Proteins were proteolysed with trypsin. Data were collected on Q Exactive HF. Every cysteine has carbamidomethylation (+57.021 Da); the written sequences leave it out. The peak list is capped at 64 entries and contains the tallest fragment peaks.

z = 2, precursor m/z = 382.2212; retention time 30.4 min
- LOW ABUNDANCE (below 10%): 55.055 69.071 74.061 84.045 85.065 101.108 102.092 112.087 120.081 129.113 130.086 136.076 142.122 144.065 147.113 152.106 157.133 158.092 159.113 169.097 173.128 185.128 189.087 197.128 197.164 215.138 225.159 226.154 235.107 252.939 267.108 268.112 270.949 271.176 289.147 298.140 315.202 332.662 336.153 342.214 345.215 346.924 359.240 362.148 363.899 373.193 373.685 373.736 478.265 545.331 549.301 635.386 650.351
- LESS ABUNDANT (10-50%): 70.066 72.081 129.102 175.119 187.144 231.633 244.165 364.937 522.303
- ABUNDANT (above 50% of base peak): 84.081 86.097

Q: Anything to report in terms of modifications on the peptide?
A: Negative.

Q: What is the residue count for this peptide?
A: 7 amino acid residues.

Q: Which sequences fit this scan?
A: ITAYAPK (near certain)

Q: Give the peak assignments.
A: 147.113 is y(1) | 244.165 is y(2) | 315.202 is y(3) | 478.265 is y(4) | 549.301 is y(5) | 650.351 is y(6) | 215.138 is b(2) | 129.102 is y(1)-H2O | 130.086 is y(1)-NH3 | 226.154 is y(2)-H2O | 197.128 is b(2)-H2O | 187.144 is a(2) | 336.153 is internal TAY | 70.066 is imm(P) | 74.061 is imm(T) | 84.081 is imm(K-NH3) | 86.097 is imm(L/I) | 101.108 is imm(K) | 136.076 is imm(Y)